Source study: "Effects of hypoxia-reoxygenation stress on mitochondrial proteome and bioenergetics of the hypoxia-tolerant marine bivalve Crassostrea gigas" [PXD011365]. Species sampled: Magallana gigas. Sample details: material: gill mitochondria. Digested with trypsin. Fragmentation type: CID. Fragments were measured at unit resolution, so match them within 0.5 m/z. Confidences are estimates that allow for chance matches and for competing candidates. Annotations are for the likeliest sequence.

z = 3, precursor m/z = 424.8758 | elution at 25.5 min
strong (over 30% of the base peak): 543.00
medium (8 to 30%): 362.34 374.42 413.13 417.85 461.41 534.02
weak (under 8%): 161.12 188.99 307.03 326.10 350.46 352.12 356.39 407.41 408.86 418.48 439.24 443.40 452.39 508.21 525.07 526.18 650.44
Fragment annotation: 650.44 y(6); 374.42 y(7) 2+ +P; 417.85 y(8) 2+ +S; 461.41 y(9) 2+ +S; 543.00 y(10) 2+ +Y; 362.34 y(10) 3+; 188.99 b(2) +GM; 352.12 b(3) +Y; 439.24 b(4) +S; 452.39 y(9)-H2O 2+; 534.02 y(10)-H2O 2+; 161.12 a(2)
Leading candidate: GMYSSPPIHGAR
Confidence: 0.90
Other candidates: n/a
Modified residues: none | Molecular formula: C55H85N17O16S | Monoisotopic mass: 1271.6081 Da | Explained intensity: 81% | Bonds covered: 5 of 11 | Order not fixed by the main ion series: G1-M2, P7-R12